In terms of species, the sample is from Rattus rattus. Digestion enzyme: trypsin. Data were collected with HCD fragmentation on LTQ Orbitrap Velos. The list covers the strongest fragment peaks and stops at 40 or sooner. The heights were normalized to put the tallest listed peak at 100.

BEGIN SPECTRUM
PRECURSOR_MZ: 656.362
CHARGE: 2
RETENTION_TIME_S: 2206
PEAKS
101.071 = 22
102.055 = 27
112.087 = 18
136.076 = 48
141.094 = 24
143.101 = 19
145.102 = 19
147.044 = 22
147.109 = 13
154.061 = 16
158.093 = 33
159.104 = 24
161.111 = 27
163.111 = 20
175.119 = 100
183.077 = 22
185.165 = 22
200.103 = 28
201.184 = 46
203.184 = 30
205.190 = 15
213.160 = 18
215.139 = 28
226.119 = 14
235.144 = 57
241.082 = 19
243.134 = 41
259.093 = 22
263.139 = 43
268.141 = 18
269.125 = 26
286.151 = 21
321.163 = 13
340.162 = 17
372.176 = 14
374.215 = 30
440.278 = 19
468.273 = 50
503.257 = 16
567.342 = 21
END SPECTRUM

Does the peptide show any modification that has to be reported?
Yes. Modification(s): an iTRAQ 8-plex tag on the N-terminus.

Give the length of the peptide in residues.
Residue count: 8.

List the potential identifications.
(+304.21)-YVLEEAQR (confidence 99%)

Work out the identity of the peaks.
175.119 y1, 374.215 y3, 503.257 y4, 468.273 b1, 567.342 b2, 158.093 y1-NH3, 286.151 y2-NH3, 440.278 a1, 372.176 internal LEE, 101.071 Q immonium, 102.055 E immonium, 112.087 R-NH3 immonium, 136.076 Y immonium